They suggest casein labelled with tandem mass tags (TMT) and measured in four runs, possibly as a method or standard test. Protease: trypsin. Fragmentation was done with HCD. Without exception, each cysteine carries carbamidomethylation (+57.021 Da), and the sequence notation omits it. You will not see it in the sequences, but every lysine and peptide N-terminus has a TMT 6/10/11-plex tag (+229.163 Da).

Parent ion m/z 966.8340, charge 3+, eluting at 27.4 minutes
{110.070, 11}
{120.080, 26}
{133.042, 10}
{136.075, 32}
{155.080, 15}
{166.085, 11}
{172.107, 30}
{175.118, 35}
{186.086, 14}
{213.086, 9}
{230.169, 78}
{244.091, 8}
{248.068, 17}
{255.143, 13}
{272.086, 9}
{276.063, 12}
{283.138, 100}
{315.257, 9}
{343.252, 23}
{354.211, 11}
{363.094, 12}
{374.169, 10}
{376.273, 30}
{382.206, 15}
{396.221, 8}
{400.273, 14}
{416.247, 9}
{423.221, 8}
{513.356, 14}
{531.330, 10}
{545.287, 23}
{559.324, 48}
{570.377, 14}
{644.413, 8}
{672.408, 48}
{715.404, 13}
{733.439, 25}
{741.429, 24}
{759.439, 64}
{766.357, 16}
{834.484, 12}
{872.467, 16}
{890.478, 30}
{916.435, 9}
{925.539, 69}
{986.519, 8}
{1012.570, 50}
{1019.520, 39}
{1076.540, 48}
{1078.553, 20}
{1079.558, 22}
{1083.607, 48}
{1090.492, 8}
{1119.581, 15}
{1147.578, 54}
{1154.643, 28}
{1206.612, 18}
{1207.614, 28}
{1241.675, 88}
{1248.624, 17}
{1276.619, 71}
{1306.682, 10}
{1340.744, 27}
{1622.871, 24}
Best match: ISEISMEGAEPGQVSAASPLANLIER
Probability correct: 99%
Modifications: only the fixed ones
Precursor mass error: -7.1 ppm
Intensity explained: 69%
Bonds covered: 17 of 25
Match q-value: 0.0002
Stretches of unproven order: S2-E3, P11-Q13, P19-L20, A21-E25
Labelled peaks: 175.118 is y1, 715.404 is y6, 925.539 is y8, 1012.570 is y9, 1083.607 is y10, 1154.643 is y11, 1241.675 is y12, 1340.744 is y13, 1622.871 is y16, 343.252 is b1, 559.324 is b3, 672.408 is b4, 759.439 is b5, 890.478 is b6, 1019.520 is b7, 1076.540 is b8, 1147.578 is b9, 1276.619 is b10, 741.429 is b5-H2O, 872.467 is b6-H2O, 315.257 is a1, 531.330 is a3, 644.413 is a4, 1119.581 is a9, 1248.624 is a10, 155.080 is internal-PG, 186.086 is internal-GQ, 283.138 is internal-PGQ, 382.206 is internal-PGQV, 396.221 is internal-PLAN, 230.169 is tag ion